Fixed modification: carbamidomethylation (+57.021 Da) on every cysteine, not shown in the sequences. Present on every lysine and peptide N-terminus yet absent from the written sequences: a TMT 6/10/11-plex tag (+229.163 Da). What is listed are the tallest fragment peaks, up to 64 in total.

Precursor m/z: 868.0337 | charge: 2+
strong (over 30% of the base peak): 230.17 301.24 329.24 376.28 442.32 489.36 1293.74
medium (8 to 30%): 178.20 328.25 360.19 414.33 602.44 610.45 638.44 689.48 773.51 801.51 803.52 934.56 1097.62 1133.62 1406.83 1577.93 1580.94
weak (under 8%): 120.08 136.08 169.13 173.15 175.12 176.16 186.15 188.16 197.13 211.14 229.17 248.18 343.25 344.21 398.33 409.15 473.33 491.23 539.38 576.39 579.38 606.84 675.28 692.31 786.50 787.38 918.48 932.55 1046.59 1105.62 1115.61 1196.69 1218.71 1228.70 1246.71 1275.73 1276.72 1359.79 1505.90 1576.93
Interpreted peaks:
mz,ion
376.28,y1
489.36,y2
602.44,y3
689.48,y4
803.52,y5
934.56,y6
1097.62,y7
1196.69,y8
1293.74,y9
1406.83,y10
329.24,b1
442.32,b2
539.38,b3
638.44,b4
801.51,b5
932.55,b6
1046.59,b7
1133.62,b8
1246.71,b9
1359.79,b10
786.50,y5-NH3
1275.73,y9-H2O
1276.72,y9-NH3
1115.61,b8-H2O
1228.70,b9-H2O
301.24,a1
414.33,a2
610.45,a4
773.51,a5
1105.62,a8
1218.71,a9
169.13,internal PV-CO
197.13,internal PV
211.14,internal LP
360.19,internal PVY
409.15,internal YMN
491.23,internal PVYM
692.31,internal PVYMNS
136.08,immonium Y
230.17,intact tag
Interpretation: VLPVYMNSLLK
P(correct): 99%
PTMs: only the fixed ones | Molecular formula: C76[13C]8H141N15[15N]2O19S | Share of listed intensity explained: 85% | Cleavages seen: 10 of 10 | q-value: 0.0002 | From protein: SEC24 homolog D, COPII coat complex component (Sec24d, Q6NXL1) | Protein's organism: Mus musculus

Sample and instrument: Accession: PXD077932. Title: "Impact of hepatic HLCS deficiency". Taxon: Mus musculus. Recorded for this sample: run type: fraction series; material: liver; genotype: Hlcs floxed; time: 24 h fasted; tmt mix: eGFP-injected control and iCre-injected Hlcs liver knockout; fraction: 24. Enzymatic digestion was performed using trypsin. Mass spectrometer: Orbitrap Fusion Lumos. Fragmentation method: HCD.